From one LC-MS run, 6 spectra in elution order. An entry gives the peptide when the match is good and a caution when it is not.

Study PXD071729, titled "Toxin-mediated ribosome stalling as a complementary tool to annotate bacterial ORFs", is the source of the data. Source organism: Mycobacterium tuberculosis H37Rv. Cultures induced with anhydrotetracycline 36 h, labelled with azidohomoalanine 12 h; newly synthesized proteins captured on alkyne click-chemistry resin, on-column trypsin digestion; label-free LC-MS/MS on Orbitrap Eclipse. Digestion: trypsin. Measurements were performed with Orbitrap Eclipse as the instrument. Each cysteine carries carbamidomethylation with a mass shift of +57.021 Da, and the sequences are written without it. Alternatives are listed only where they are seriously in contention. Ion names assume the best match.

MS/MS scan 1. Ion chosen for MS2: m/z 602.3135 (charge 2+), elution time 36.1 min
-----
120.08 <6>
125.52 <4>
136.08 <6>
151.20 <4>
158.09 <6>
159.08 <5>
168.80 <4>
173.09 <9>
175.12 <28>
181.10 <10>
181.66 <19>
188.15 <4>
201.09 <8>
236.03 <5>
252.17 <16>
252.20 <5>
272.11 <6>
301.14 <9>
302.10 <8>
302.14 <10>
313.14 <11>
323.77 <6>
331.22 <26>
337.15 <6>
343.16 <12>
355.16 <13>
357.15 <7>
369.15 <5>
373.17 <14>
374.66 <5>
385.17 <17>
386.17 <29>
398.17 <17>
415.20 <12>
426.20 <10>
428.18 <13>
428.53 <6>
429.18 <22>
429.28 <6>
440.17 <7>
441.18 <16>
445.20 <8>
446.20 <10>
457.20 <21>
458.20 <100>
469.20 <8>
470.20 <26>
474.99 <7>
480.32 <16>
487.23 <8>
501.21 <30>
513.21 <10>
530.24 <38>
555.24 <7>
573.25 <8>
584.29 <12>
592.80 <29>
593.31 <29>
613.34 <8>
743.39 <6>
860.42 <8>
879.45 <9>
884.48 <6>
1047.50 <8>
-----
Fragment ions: 593.31 -> precursor-NH3++, 592.80 -> precursor-H2O++, 175.12 -> y1+, 331.22 -> y2+, 373.17 -> b4+, 355.16 -> b4-H2O+, 302.14 -> b3+, 426.20 -> b5-H2O+, 173.09 -> a2+, 573.25 -> b6+, 201.09 -> b2+, 613.34 -> y5-NH3+, 555.24 -> b6-H2O+, 884.48 -> y8-NH3+, 158.09 -> y1-NH3+
Peptide call: EATAAELADRR as its M+1 isotope (confidence 99%)

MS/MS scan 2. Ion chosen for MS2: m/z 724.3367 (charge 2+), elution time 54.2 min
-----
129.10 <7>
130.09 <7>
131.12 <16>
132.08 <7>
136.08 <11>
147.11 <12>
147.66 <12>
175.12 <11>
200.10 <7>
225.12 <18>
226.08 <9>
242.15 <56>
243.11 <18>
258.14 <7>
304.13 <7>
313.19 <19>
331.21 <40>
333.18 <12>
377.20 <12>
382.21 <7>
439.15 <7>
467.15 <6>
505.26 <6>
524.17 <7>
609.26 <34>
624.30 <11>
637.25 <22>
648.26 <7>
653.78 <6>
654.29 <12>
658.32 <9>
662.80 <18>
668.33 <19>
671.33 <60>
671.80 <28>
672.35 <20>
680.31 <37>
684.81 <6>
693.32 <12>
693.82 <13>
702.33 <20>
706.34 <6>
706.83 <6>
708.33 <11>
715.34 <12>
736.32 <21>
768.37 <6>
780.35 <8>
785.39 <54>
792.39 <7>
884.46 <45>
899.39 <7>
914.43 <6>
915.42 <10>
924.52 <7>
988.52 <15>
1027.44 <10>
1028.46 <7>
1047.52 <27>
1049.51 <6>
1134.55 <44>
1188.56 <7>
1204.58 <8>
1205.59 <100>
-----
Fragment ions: 668.33 -> y5+, 243.11 -> b2+, 147.11 -> y1+, 715.34 -> precursor-H2O++, 377.20 -> y3+, 136.08 -> Imm-Y, 226.08 -> b2-NH3+, 780.35 -> b7+, 130.09 -> y1-NH3+, 258.14 -> y2-H2O+, 439.15 -> a4+, 129.10 -> y1-H2O+, 467.15 -> b4+, 505.26 -> y4+
Peptide call: NQAETLVYQTEK and an aluminium ion in place of three protons (+23.958 Da), position not fixed by the fragments (confidence 40%)

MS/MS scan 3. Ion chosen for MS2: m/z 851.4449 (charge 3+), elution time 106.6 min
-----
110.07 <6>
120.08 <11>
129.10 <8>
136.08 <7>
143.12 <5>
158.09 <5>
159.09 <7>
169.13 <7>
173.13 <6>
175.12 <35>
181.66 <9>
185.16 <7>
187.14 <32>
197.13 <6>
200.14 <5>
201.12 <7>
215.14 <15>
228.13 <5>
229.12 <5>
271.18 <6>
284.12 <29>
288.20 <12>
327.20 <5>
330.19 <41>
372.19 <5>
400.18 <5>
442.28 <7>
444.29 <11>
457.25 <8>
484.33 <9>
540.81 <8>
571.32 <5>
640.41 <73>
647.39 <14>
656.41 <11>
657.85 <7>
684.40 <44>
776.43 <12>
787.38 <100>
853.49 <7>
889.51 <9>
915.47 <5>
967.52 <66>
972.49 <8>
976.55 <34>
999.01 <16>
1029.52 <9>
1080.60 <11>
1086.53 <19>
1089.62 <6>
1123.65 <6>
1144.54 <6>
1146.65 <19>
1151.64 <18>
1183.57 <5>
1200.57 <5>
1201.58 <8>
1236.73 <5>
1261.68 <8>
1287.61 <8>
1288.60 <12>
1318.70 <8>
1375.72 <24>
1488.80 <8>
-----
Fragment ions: 640.41 -> y6+, 967.52 -> b9+, 684.40 -> b6+, 175.12 -> y1+, 284.12 -> PAD internal, 1086.53 -> y11+, 1151.64 -> b11+, 1288.60 -> y13+, 288.20 -> y2+, 656.41 -> a6+, 120.08 -> b2-NH3++, 444.29 -> y4+, 1080.60 -> b10+, 1029.52 -> y10+, 1201.58 -> y12+, 972.49 -> y9+, 540.81 -> b10++, 1123.65 -> a11+, 271.18 -> y2-NH3+, 158.09 -> y1-NH3+, 915.47 -> y8+, 571.32 -> b5+, 1183.57 -> y12-H2O+
Peptide call: RVEVSLPADLALSN(deam)GGGCDPVGVIR (confidence 40%)

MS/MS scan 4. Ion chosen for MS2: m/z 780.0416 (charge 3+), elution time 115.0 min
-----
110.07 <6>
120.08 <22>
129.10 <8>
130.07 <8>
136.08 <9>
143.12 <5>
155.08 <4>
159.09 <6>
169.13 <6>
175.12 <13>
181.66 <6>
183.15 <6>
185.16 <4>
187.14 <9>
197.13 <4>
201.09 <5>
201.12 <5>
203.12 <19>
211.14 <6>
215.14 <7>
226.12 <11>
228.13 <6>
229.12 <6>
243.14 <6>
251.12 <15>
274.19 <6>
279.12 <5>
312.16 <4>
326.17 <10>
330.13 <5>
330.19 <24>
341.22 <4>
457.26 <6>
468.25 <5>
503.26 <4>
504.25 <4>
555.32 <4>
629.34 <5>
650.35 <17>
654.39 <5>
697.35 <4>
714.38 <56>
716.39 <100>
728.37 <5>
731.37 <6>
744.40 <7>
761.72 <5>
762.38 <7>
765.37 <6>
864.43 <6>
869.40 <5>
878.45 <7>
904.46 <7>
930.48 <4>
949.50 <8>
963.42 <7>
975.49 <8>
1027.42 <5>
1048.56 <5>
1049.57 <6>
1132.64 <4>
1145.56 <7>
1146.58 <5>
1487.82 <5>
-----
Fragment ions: -
Peptide call: unknown

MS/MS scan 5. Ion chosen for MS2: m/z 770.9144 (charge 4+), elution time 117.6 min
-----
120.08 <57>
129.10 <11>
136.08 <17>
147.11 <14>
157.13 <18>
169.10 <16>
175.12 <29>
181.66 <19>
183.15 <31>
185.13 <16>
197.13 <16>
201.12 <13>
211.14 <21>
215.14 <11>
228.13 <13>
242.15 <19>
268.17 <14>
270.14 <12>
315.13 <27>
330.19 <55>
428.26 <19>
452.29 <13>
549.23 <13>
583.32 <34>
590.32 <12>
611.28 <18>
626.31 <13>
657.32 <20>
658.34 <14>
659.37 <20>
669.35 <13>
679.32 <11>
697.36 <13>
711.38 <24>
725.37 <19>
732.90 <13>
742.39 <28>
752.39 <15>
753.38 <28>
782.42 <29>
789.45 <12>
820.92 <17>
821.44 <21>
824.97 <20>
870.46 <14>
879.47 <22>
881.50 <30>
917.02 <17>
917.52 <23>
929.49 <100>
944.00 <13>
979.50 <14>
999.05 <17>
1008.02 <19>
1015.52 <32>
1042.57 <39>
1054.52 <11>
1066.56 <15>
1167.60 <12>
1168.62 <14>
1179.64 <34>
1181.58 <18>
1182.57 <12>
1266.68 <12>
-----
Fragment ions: 929.49 -> y9+, 120.08 -> Imm-F, 879.47 -> y26+++, 1008.02 -> y20++, 242.15 -> LGA internal, 611.28 -> b6-H2O+, 820.92 -> y16++, 1066.56 -> y10+, 870.46 -> y17++, 979.50 -> y19++, 147.11 -> y1+, 452.29 -> PILGA internal, 944.00 -> y18++, 1266.68 -> y12+, 1167.60 -> y11+, 129.10 -> y1-H2O+
Peptide call: ESVQNAIPILGAFVTSSVVTHPADGTVELK as its M+1 isotope (confidence 90%)

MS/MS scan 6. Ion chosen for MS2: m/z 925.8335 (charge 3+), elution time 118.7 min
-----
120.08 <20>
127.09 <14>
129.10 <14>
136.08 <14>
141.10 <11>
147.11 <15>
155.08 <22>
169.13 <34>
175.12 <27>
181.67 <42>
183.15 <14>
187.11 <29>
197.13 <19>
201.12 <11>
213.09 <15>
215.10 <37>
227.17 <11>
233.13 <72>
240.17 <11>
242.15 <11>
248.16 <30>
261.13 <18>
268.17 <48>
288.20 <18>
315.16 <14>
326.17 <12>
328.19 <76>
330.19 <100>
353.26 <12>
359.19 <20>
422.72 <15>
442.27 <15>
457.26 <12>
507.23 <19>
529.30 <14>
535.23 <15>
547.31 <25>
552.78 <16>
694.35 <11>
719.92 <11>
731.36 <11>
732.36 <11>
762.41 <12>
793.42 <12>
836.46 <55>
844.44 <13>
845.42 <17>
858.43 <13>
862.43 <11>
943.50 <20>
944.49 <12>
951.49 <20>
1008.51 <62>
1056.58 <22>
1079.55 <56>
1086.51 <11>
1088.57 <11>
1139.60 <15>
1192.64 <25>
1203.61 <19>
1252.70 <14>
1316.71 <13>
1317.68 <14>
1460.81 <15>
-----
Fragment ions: 233.13 -> a2+, 1008.51 -> y9+, 1079.55 -> y10+, 836.46 -> y7+, 268.17 -> LPG internal, 175.12 -> y1+, 1192.64 -> y11+, 951.49 -> y8+, 1203.61 -> b12+, 197.13 -> b2-CH4SO+, 288.20 -> y2+, 261.13 -> b2+, 552.78 -> b11++, 535.23 -> PAGDGH internal, 1252.70 -> b13-CH4SO+, 1316.71 -> b13+, 762.41 -> y6-NH3+, 242.15 -> LAG internal
Peptide call: M(ox)LPAGDGHPVLVLPGLLAGDGSTW(kyn)ILR (confidence 35%)